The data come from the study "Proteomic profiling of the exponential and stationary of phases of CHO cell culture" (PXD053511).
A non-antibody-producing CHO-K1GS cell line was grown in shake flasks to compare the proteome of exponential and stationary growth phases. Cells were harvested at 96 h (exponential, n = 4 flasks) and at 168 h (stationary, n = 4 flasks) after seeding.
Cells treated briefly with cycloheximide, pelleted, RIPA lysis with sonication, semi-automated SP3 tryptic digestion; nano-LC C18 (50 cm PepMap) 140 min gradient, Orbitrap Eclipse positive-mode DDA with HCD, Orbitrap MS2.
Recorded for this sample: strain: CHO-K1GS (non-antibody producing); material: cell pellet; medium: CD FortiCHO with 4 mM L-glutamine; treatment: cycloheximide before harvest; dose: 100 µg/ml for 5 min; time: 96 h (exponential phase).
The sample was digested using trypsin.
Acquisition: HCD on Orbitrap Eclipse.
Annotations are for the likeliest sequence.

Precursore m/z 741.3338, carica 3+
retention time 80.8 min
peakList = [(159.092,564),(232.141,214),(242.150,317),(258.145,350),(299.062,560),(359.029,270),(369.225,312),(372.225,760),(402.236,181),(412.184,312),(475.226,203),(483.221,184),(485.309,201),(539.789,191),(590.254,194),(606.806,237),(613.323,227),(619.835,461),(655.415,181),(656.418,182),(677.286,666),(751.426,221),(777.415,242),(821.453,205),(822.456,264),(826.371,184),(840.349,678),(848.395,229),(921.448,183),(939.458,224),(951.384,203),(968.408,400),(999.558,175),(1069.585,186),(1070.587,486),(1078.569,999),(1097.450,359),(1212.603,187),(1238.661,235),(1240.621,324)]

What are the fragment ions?
232.141 -> y2+, 475.226 -> y4+, 590.254 -> y5+, 677.286 -> y6+, 840.349 -> y7+, 968.408 -> y8+, 1097.450 -> y9+, 826.371 -> b7+, 939.458 -> b8+, 951.384 -> y8-NH3+, 921.448 -> b8-H2O+, 159.092 -> immonium W

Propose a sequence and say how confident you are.
QYQTTGFLWEQYSDQDGR (prob. 0.99)
Probably mixed in: TGVFPETPWVPPR/2 at m/z 741.89, with 258.145 -> b3+, 369.225 -> y3+, 751.426 -> y6+, 1078.569 -> y9+